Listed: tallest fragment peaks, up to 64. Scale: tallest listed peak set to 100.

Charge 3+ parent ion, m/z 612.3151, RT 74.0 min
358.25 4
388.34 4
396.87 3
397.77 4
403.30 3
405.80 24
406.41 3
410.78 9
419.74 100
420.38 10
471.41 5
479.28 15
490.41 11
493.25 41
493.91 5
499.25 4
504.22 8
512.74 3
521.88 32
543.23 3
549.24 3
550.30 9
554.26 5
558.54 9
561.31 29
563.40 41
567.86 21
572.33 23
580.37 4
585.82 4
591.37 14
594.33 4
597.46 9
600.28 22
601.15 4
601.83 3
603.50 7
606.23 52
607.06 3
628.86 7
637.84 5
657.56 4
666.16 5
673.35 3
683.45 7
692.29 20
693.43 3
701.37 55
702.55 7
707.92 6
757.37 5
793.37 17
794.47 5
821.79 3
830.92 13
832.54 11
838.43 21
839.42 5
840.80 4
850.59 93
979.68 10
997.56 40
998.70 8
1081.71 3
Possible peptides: {"[TMT6plex]-QLTEHFGTMGTVER": "high, 99%"}
Molecular formula: C76[13C]4H128N21[15N]O25S
Monoisotopic mass: 1833.9246 Da
Backbone bonds with an ion: 10 of 13
Source protein: ATP-dependent RNA helicase TDRD9 (PAPYR_10848, A0ABQ8U524)
Position in protein: 959-972
Organism: Paratrimastix pyriformis
Order taken from the database: T3-E4, F6-G7, V12-E13
Peak identities: 358.25 b1, 403.30 y3, 419.74 b5^2, 471.41 b2, 490.41 y9-H2O^2, 493.25 b6^2 or y13^3, 499.25 y9^2, 504.22 y4, 521.88 b7^2, 543.23 y5-H2O, 561.31 y5, 563.40 b8-H2O^2, 567.86 y10^2, 572.33 b3 or b8^2, 606.23 precursor-H2O^3, 637.84 b9^2, 692.29 y6, 693.43 y6 isotope, 701.37 b4, 702.55 b4 isotope, 793.37 y7, 794.47 y7 isotope, 830.92 b13^2, 838.43 b5, 839.42 b5 isotope, 997.56 y9, 998.70 y9 isotope

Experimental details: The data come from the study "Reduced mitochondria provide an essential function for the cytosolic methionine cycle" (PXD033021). Source organism: Paratrimastix pyriformis. Recorded for this sample: material: cells; tmt channels: differential centrifugation subcellular fractions (LOPIT). Digested with trypsin. The mass spectrometer used was Orbitrap Fusion, with CID as the fragmentation method. MS2 resolution: low (0.5 m/z tolerance).